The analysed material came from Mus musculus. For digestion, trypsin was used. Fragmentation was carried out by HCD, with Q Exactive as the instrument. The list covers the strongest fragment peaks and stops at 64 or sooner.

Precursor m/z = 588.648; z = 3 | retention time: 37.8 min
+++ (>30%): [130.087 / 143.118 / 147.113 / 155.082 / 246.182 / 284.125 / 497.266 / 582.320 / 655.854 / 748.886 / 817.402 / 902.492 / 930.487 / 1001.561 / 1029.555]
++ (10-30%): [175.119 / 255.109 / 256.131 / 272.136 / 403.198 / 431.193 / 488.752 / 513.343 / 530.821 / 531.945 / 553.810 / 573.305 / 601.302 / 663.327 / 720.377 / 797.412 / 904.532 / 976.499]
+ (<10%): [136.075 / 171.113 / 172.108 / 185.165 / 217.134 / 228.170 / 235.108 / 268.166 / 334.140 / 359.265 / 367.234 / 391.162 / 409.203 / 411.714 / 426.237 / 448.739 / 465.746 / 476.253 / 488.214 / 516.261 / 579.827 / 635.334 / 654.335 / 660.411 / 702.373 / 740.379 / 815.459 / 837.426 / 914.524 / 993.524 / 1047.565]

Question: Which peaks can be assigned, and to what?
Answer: a2 143.118, b2 171.113, y1 175.119, b3 268.166, int. PGE 284.125, int. GEF 334.140, int. GEFG 391.162, y8-NH3++ 411.714, int. PGEF 431.193, y9++ 448.739, int. PGEFG 488.214, y10-NH3++ 488.752, y10++ 497.266, y16+++ 531.945, y11++ 553.810, a6 573.305, y12++ 582.320, b6 601.302, y6-NH3 654.335, y13++ 655.854, b15++ 702.373, y14++ 720.377, y15-NH3++ 740.379, y15++ 748.886, y16++ 797.412, y10-NH3 976.499, y10 993.524

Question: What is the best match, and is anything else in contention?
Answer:
  GLPGEFGLPGPAGPRGER: 99%